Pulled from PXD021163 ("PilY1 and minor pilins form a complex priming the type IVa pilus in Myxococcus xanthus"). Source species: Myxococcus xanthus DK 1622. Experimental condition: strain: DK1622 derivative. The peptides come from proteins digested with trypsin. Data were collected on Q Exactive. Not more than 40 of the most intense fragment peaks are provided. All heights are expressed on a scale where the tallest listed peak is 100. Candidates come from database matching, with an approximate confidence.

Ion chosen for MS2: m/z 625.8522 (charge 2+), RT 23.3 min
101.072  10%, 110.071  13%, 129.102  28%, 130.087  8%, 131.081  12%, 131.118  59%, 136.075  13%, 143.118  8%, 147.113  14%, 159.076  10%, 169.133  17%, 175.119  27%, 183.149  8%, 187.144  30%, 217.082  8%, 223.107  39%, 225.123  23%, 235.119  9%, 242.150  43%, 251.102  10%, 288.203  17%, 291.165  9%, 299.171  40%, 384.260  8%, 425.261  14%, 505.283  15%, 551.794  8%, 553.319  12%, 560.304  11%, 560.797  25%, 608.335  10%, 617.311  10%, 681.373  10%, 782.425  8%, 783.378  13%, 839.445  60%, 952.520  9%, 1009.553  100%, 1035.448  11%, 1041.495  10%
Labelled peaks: 175.119 is y1 +R; 288.203 is y2 +L; 425.261 is y3 +H; 553.319 is y4 +Q; 681.373 is y5 +Q; 782.425 is y6 +T; 839.445 is y7 +G; 1009.553 is y9 +GL; 505.283 is y9++; 242.150 is b2 +LQ; 299.171 is b3 +G; 560.304 is y10-H2O++; 560.797 is y10-NH3++; 225.123 is b2-NH3; 131.081 is internal GT-CO; 159.076 is internal GT; 101.072 is imm(Q); 110.071 is imm(H)
Peptide: LQGLGTQQHLR, 99%
Molecular formula: C53H91N19O16
Error: +0.6 ppm
Explained intensity: 57%
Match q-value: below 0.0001
Protein: GTP-binding protein (MXAN_2694, Q1D8W2)
Stretches of unproven order: L1-Q2